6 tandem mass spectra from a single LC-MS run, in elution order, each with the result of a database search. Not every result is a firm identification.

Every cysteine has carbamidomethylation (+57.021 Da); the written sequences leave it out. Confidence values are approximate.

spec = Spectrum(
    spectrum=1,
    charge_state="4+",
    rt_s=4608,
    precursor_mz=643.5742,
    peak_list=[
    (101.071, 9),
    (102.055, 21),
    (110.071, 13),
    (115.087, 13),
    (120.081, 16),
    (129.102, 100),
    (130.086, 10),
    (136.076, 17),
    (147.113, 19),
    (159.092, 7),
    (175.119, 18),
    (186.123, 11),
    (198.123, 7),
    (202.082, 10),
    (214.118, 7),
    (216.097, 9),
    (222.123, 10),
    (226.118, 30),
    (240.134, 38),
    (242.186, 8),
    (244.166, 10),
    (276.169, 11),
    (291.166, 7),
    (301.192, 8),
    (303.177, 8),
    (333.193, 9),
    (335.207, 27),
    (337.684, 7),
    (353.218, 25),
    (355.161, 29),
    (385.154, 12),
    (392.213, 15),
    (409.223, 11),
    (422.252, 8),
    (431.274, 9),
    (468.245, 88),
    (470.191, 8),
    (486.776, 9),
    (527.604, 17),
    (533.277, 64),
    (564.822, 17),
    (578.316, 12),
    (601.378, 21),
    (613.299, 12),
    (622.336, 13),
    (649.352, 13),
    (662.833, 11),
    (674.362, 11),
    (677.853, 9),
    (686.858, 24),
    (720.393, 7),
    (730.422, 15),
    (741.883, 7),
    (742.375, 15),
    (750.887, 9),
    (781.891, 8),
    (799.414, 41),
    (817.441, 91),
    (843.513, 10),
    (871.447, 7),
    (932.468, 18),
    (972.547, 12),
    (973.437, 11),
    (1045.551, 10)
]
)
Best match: IKNENTEGSPQEDGVELEGLKQR as its M+1 isotope [0.90]
Chemical formula: C106H176N32O42 | Cleavages seen: 14 of 22 | Source protein: DNA topoisomerase 2-alpha (TOP2A, P11388) | Species: Homo sapiens
Peak labels: imm Q (101.07) | imm E (102.06) | y1 (175.12) | b2 (242.19) | y5^2 (301.19) | y2 (303.18) | internal PQE (355.16) | y7^2 (422.25) | y3 (431.27) | b4-NH3 (468.25) | internal PQED (470.19) | y8^2 (486.78) | y14^3 (533.28) | y10^2 (564.82) | y5 (601.38) | y11^2 (622.34) | y12-H2O^2 (677.85) | y12^2 (686.86) | y6 (730.42) | y13-H2O^2 (741.88) | y13-NH3^2 (742.38) | y13^2 (750.89) | y14^2 (799.41) | y7 (843.51) | y16^2 (871.45) | y8 (972.55)

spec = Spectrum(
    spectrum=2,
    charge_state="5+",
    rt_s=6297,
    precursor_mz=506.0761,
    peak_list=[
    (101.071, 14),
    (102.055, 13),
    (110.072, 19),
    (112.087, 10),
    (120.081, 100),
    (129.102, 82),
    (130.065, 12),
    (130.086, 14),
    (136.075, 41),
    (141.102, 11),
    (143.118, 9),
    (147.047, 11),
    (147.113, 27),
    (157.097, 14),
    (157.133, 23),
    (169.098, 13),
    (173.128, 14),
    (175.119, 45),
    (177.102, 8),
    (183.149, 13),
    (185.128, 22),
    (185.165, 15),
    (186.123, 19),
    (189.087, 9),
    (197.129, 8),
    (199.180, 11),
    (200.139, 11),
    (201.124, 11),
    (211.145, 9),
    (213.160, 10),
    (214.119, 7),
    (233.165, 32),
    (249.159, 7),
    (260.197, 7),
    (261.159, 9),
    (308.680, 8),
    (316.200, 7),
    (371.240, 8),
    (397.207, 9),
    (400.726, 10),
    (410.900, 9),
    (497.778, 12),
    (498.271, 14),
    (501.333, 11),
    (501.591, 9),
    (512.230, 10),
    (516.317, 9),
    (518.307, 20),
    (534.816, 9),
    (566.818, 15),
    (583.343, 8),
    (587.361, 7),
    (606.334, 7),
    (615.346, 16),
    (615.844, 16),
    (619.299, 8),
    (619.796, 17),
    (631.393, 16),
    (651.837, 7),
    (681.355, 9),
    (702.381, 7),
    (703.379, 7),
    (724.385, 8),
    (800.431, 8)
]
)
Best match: GVISEQGLREEVPPILQHHM(ox)LK [0.90]
Chemical formula: C111H184N32O33S | Cleavages seen: 6 of 21 | Source protein: Nucleolar pre-ribosomal-associated protein 1 (URB1, O60287) | Species: Homo sapiens
Peak labels: imm Q (101.07) | imm E (102.06) | imm H (110.07) | imm R-NH3 (112.09) | a2 (129.10) | y1-NH3 (130.09) | y1 (147.11) | b2 (157.10) | y2 (260.20) | y9-CH4SO^2 (534.82) | y9^2 (566.82) | y10-CH4SO^2 (583.34) | y10^2 (615.35) | y10^2 iso1 (615.84) | y5 (681.36)

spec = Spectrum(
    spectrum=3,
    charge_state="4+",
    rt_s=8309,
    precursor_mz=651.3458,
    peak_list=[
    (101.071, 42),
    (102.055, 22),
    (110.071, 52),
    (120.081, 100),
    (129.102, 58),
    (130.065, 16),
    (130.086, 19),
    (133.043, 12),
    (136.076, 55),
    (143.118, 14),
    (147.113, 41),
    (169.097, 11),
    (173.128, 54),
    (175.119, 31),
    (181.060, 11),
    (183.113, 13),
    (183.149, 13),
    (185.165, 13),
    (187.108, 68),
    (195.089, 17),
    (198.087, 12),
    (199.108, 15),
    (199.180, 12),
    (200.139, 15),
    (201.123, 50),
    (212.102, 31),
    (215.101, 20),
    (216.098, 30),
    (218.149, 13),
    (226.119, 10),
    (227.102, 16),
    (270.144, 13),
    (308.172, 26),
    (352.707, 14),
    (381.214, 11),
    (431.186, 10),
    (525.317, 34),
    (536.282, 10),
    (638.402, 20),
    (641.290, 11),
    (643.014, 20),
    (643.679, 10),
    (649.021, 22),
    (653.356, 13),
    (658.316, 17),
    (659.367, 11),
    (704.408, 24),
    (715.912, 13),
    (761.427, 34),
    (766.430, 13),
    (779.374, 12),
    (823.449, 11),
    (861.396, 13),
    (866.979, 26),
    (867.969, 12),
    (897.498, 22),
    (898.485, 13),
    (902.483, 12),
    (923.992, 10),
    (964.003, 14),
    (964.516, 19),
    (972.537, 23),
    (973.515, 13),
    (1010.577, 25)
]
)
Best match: ISSQQNPNSNTLGHILCVIGHIAK as its M+1 isotope [0.90]
Chemical formula: C111H185N35O35S | Cleavages seen: 14 of 23 | Source protein: Condensin-2 complex subunit D3 (NCAPD3, P42695) | Species: Homo sapiens
Peak labels: imm Q (101.07) | imm H (110.07) | y1-H2O (129.10) | y1-NH3 (130.09) | imm C(cam) (133.04) | y1 (147.11) | a2 (173.13) | b2-H2O (183.11) | y2-H2O (200.14) | b2 (201.12) | y2 (218.15) | b3-H2O (270.14) | internal LGH (308.17) | internal SSQQ (431.19) | y5 (525.32) | y6 (638.40) | b6-NH3 (641.29) | b6 (658.32) | y12^2 (659.37) | y13^2 (715.91) | y14^2 (766.43) | y15^2 (823.45) | y16^2 (866.98) | y8 (897.50) | y17^2 (923.99) | y18-NH3^2 (964.00) | y18^2 (972.54) | y9 (1010.58)

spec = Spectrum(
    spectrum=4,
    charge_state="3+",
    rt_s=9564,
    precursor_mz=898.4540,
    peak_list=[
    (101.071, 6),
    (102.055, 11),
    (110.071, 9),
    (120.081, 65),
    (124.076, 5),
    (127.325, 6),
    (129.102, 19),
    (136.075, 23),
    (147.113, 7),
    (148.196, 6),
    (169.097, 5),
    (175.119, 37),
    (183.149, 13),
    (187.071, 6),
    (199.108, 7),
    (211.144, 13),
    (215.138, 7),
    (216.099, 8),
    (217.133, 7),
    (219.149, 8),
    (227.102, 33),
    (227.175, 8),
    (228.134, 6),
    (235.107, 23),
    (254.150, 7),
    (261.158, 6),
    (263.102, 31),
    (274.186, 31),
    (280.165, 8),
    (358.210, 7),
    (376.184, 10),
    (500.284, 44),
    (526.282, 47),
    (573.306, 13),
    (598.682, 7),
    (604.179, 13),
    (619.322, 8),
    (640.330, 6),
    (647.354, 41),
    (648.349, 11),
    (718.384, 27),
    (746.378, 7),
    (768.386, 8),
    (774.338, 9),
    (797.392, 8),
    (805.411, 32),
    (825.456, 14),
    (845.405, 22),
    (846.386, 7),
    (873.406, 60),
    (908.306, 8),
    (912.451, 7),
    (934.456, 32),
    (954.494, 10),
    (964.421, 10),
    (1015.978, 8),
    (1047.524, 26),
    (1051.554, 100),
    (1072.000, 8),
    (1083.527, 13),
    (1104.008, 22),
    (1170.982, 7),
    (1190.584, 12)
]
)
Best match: SGERETNVPISFSQ(deam)LLESAFPEVR [0.70]; alternatively SGERETNVPISFSQLLESAFPEVR as its M+1 isotope [0.15]
Deamidation and a 13C precursor both add about 1 Da.
Source protein: tRNA (32-2'-O)-methyltransferase regulator THADA (THADA, Q6YHU6) | Species: Homo sapiens
Peak labels (top candidate): imm E (102.06) | imm F (120.08) | y1 (175.12) | y2 (274.19) | y4 (500.28) | y5 (647.35) | y6 (718.38) | b7 (774.34) | y14-NH3^2 (797.39) | y7 (805.41) | a8 (845.41) | b8 (873.41) | y8 (934.46) | b10 (1083.53)

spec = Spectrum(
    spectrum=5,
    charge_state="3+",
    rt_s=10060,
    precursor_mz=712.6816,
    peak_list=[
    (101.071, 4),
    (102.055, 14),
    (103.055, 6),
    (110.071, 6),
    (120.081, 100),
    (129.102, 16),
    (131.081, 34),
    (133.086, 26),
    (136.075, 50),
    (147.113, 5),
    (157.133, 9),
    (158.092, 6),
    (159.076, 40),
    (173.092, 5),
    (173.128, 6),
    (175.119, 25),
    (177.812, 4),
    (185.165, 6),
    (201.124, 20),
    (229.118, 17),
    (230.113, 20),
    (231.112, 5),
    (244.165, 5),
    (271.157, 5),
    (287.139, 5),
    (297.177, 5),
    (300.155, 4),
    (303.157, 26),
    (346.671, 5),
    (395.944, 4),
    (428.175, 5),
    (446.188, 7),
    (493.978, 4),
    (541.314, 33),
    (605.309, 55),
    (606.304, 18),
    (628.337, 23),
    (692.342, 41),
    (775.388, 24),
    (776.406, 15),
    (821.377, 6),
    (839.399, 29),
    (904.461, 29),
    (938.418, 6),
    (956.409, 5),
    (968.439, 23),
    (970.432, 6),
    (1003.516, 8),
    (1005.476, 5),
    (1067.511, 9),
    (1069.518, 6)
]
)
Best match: SAATDIFSYLVEFSPSM(ox)VR [0.99]
Chemical formula: C96H146N22O31S | Cleavages seen: 9 of 18 | Source protein: Serine/threonine-protein phosphatase 4 regulatory subunit 3B (PPP4R3B, Q5MIZ7) | Species: Homo sapiens
Peak labels: imm E (102.06) | imm F (120.08) | a2 (131.08) | imm Y (136.08) | y1-NH3 (158.09) | b2 (159.08) | internal AT (173.09) | y1 (175.12) | internal DI-CO (201.12) | internal DI (229.12) | b3 (230.11) | y5-CH4SO^2 (271.16) | y5^2 (303.16) | y6^2 (346.67) | b5-H2O (428.18) | b5 (446.19) | y5 (605.31) | y6-CH4SO (628.34) | y6 (692.34) | y7 (839.40) | b9-H2O (938.42) | y8 (968.44) | y9-CH4SO (1003.52) | y9 (1067.51) | b10 (1069.52)

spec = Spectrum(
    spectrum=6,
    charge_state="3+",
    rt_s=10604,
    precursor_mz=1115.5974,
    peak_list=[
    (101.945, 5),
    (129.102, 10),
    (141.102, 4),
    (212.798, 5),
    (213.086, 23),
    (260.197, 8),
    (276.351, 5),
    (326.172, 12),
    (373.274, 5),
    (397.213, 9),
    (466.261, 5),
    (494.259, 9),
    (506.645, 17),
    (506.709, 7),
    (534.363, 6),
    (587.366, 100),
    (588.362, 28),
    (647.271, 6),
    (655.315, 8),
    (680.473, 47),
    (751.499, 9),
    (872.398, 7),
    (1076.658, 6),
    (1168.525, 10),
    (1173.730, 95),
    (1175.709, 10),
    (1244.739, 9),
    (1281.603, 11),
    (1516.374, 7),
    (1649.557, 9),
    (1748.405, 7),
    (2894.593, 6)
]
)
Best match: TEADVEQQALTLPDLAEQFAPPDIAPPLLIK as its M+1 isotope [0.60]
Peak labels: y1-H2O (129.10) | b2-H2O (213.09) | y2 (260.20) | internal LPD (326.17) | y3 (373.27) | internal PPDIA (494.26) | internal PPLLI (534.36) | y11^2 (587.37) | y6 (680.47) | y7 (751.50) | y10 (1076.66) | b11-H2O (1168.53) | y11 (1173.73) | y12 (1244.74) | b12-H2O (1281.60)

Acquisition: Biological source: Homo sapiens. The sample: strain: primary erythroid progenitor (CFU-E) cells; material: whole cell lysate; clinical group: healthy donor; treatment: unstimulated, growth factor deprived; method: label-free LC-MS/MS, Q Exactive. Digested with trypsin. Fragmentation used: HCD.